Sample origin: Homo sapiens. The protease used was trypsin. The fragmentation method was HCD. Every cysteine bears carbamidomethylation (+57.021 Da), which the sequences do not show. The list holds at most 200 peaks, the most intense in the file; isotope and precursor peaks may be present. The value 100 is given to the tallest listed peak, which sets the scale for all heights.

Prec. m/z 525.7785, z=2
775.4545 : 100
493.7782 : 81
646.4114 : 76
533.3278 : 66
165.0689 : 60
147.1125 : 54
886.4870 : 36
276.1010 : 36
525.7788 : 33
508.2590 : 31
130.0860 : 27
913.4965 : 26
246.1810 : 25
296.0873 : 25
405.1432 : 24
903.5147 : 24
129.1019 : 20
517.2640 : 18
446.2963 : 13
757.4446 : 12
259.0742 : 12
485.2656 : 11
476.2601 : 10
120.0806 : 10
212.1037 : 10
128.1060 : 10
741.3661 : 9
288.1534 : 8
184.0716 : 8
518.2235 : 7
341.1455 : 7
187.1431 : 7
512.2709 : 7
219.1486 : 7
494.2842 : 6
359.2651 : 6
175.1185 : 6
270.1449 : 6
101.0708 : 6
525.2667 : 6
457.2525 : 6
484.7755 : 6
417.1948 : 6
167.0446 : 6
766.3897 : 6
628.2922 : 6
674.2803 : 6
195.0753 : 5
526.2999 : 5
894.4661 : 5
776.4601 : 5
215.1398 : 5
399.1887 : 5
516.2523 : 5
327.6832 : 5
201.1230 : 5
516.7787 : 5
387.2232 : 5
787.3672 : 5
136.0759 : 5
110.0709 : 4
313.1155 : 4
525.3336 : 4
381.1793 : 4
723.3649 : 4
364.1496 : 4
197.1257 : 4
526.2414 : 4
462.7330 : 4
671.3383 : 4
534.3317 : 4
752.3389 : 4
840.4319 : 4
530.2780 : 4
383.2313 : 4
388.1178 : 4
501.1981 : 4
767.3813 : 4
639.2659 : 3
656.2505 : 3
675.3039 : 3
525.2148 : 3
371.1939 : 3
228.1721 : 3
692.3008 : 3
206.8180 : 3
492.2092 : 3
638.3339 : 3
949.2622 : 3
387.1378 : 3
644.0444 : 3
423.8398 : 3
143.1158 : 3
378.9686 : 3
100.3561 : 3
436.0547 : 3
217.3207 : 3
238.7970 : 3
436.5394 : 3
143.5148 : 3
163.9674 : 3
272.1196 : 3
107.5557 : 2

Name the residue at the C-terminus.
Lysine, written K.

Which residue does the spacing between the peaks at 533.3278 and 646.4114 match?
The gap equals 113.0836 and corresponds to leucine or isoleucine (L/I), which has a residue mass of 113.0841.

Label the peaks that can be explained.
101.0708: imm. Q
129.1019: y1-H2O
130.0860: y1-NH3
147.1125: y1
201.1230: int IS
212.1037: b2-CH4SO
215.1398: y4-NH3(2+)
228.1721: y2-H2O
246.1810: y2
259.0742: b2-NH3
270.1449: int ISS-H2O
276.1010: b2
288.1534: int ISS
341.1455: b3-CH4SO
359.2651: y3
371.1939: int QEI
387.2232: int SSLV
388.1178: b3-NH3
405.1432: b3
417.1948: int EISS
446.2963: y4
493.7782: precursor-CH4SO(2+)
494.2842: precursor-CH4SO(2+) 13C
501.1981: b4-NH3
517.2640: precursor-NH3(2+)
518.2235: b4
525.7788: precursor(2+)
533.3278: y5
534.3317: y5 13C
628.2922: b6-CH4SO
646.4114: y6
674.2803: b6-H2O
757.4446: y7-H2O
775.4545: y7
776.4601: y7 13C
787.3672: b7-H2O
886.4870: y8-NH3
903.5147: y8

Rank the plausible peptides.
M[Oxidation]QEISSLVK, 99%

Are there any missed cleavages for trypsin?
Count: 0.

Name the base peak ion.
The m/z 775.4545 peak is y7, meaning the last 7 residues (EISSLVK), charge 1+.

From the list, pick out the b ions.
b2, b3 and b4.